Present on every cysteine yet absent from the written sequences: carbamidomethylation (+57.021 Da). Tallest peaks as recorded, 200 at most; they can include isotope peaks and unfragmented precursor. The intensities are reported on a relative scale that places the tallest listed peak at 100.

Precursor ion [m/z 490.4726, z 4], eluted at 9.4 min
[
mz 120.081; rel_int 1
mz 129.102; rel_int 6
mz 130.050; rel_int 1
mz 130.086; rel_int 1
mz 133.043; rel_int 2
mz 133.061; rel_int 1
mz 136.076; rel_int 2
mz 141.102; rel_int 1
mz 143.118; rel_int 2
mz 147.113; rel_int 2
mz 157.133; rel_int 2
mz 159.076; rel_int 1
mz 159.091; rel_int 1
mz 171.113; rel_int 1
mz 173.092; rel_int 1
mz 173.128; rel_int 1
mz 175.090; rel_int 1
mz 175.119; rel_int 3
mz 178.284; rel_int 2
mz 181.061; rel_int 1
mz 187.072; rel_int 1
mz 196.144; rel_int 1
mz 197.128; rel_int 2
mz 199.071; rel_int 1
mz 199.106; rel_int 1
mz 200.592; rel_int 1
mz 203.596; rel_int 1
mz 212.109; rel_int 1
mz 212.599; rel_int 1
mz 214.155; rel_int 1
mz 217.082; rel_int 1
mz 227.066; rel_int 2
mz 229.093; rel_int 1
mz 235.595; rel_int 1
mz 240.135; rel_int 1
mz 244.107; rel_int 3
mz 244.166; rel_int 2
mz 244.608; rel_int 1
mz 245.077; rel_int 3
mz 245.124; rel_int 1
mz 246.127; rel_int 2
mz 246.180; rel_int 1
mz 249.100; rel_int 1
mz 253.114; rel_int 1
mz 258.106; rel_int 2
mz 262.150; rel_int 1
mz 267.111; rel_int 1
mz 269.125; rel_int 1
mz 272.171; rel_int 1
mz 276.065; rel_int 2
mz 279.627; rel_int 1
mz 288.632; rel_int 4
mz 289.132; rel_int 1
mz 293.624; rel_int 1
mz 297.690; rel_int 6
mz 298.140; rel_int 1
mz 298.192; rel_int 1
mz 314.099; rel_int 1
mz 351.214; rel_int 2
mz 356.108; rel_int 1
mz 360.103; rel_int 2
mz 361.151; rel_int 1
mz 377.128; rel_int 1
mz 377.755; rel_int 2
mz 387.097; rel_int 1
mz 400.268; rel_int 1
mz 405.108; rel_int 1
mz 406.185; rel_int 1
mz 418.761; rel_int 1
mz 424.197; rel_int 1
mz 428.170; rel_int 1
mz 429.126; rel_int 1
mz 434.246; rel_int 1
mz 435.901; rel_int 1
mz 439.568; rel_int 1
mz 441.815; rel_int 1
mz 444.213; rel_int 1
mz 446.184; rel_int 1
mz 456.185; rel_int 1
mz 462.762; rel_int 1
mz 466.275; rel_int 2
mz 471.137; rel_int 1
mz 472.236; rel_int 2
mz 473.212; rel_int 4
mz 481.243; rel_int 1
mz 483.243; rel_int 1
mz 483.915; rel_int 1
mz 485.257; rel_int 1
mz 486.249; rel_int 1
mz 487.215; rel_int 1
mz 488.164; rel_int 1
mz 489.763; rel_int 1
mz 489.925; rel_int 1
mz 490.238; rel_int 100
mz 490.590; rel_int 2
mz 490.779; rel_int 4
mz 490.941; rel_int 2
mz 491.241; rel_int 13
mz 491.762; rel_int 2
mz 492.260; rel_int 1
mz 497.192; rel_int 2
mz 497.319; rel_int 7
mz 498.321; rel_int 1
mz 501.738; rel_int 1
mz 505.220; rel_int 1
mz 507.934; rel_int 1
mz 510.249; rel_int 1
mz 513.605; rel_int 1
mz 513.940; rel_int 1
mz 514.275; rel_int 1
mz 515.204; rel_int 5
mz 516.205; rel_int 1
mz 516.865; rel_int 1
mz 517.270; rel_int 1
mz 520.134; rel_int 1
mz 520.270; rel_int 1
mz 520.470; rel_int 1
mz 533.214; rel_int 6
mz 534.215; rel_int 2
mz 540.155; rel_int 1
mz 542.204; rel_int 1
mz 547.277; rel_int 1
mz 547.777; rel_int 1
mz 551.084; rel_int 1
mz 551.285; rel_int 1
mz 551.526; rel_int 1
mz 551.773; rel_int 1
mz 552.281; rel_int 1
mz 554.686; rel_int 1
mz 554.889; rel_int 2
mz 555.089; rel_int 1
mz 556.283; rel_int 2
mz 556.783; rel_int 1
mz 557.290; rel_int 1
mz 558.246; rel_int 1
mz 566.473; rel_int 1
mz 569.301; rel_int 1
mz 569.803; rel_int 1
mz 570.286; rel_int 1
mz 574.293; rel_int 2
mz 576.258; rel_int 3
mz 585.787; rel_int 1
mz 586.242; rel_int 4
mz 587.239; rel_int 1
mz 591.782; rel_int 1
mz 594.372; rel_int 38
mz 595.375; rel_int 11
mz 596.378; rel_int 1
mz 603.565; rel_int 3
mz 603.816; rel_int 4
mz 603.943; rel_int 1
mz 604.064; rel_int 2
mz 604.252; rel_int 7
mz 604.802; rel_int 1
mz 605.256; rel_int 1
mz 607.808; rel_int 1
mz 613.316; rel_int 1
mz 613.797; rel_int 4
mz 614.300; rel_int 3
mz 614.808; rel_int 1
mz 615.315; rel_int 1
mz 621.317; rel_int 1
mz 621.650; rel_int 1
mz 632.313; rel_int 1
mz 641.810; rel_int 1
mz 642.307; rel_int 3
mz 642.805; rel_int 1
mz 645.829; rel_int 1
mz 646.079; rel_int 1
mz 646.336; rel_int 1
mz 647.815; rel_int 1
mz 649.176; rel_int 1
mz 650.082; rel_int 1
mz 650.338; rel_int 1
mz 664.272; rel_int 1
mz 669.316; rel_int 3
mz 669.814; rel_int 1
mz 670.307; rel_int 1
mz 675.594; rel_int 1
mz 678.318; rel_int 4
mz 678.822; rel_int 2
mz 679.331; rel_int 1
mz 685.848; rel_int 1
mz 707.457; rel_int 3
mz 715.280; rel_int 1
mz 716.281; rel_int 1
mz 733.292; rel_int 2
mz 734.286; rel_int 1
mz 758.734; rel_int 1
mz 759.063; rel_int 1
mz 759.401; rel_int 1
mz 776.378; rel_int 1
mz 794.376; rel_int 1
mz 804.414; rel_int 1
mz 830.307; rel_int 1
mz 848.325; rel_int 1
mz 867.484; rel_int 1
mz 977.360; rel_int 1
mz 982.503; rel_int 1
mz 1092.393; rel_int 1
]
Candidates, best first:
- ERCSAEDEDCLPPRPK (prob. 99%)
Mods: only the fixed ones
Chemical formula: C78H127N25O30S2
Precursor error: -0.5 ppm
Matched intensity: 38%
Bonds covered: 13 of 15
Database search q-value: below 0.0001
Precursor neutral mass: 1957.861 Da
Stretches of unproven order: E1-C3
Fragment annotation: y1 = 147.113 | y2 = 244.166 | y3 = 400.268 | y4 = 497.319 | y5 = 594.372 | y5^2 = 297.690 | y6 = 707.457 | y7 = 867.484 | y7^2 = 434.246 | y9^2 = 556.283 | y10^2 = 613.797 | y11^2 = 678.318 | b3 = 446.184 | b4 = 533.214 | b4^2 = 267.111 | b5 = 604.252 | b6 = 733.292 | b7 = 848.325 | b8 = 977.360 | b9 = 1092.393 | y1-H2O = 129.102 | y1-NH3 = 130.086 | y8-NH3^2 = 483.243 | y9-H2O^2 = 547.277 | y11-H2O^2 = 669.316 | b2-NH3 = 269.125 | b3-H2O = 428.170 | b4-H2O = 515.204 | b4-H2O^2 = 258.106 | b5-H2O = 586.242 | b5-H2O^2 = 293.624 | b6-H2O = 715.280 | b7-H2O = 830.307 | a4 = 505.220 | a5 = 576.258 | internal-SA = 159.076 | internal-ED-CO = 217.082 | internal-ED-H2O = 227.066 | internal-ED = 245.077 | internal-DC = 276.065 | internal-PPR = 351.214 | internal-DED = 360.103 | internal-EDC-H2O = 387.097 | internal-EDC = 405.108 | internal-DEDC = 520.134 | C(cam) immonium = 133.043 | y5^2 13C = 298.192 | y4 13C = 498.321 | b4-H2O 13C = 516.205 | b4 13C = 534.215 | y9-H2O^2 13C = 547.777 | y9^2 13C = 556.783 | y5 13C = 595.375 | y5 13C2 = 596.378 | b5 13C = 605.256 | y10^2 13C = 614.300 | y10^2 13C2 = 614.808 | y10^2 13C3 = 615.315 | y11-H2O^2 13C = 669.814 | y11^2 13C = 678.822 | b6-H2O 13C = 716.281

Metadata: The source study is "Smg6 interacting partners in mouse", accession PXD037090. Sample organism: Mus musculus. The sample: material: chromatoid body from testis; genotype: control (Smg6 floxed, Ngn3-Cre negative); extract: DDX4 immunoprecipitation (chromatoid body isolation). Peptides were produced with trypsin as the protease. Run on LTQ Orbitrap Elite, fragmented with HCD.